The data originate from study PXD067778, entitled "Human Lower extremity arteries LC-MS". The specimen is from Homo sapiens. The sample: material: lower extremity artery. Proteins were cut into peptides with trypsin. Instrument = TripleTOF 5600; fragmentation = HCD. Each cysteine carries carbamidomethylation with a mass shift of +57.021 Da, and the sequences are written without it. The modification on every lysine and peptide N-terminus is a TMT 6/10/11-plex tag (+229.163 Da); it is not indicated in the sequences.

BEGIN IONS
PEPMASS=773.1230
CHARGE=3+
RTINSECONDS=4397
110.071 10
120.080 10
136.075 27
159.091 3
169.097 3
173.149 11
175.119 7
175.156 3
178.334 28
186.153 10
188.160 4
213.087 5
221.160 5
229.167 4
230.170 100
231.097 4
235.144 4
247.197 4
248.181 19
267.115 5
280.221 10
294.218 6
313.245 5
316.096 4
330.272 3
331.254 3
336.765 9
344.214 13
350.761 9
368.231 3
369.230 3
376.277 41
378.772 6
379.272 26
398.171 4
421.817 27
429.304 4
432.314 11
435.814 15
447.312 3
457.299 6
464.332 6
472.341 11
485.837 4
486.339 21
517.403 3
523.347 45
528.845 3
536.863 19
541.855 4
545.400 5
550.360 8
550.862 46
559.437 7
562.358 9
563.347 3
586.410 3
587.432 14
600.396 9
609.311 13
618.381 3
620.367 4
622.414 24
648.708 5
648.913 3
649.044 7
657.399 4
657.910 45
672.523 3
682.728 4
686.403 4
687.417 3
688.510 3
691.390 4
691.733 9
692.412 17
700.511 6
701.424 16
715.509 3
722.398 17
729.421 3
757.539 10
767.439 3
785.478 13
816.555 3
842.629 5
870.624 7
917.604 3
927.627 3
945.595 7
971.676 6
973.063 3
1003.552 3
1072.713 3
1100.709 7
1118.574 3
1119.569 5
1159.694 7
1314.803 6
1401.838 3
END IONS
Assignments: 376.277 = y1 +K, 523.347 = y2 +F, 622.414 = y3 +V, 785.478 = y4 +Y, 1003.552 = y6 +SM, 1118.574 = y7 +D, 587.432 = b1 +K, 294.218 = b1^2, 700.511 = b2 +L, 350.761 = b2^2, 757.539 = b3 +G, 379.272 = b3^2, 870.624 = b4 +L, 435.814 = b4^2, 971.676 = b5 +T, 486.339 = b5^2, 1100.709 = b6 +E, 550.862 = b6^2, 600.396 = b7^2 +V, 1314.803 = b8 +D, 657.910 = b8^2, 1401.838 = b9 +S, 701.424 = b9^2, 541.855 = b6-H2O^2, 692.412 = b9-H2O^2, 559.437 = a1, 672.523 = a2, 842.629 = a4, 1072.713 = a6, 767.439 = precursor-NH3^3, 213.087 = TE-H2O internal, 231.097 = TE internal, 120.080 = imm(F), 136.075 = imm(Y), 230.170 = whole tag
Possible identities:
1. KLGLTEVDSMYVFK	99%
Formula: C99[13C]12H180N19[15N]3O28S; Monoisotopic mass: 2316.3372 Da; Mass error: +4.3 ppm; Intensity explained: 57%; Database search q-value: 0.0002; Source protein: Calsequestrin-1 (CASQ1, P31415); Measured neutral mass: 2316.347 Da; Residues whose order the peaks leave open: none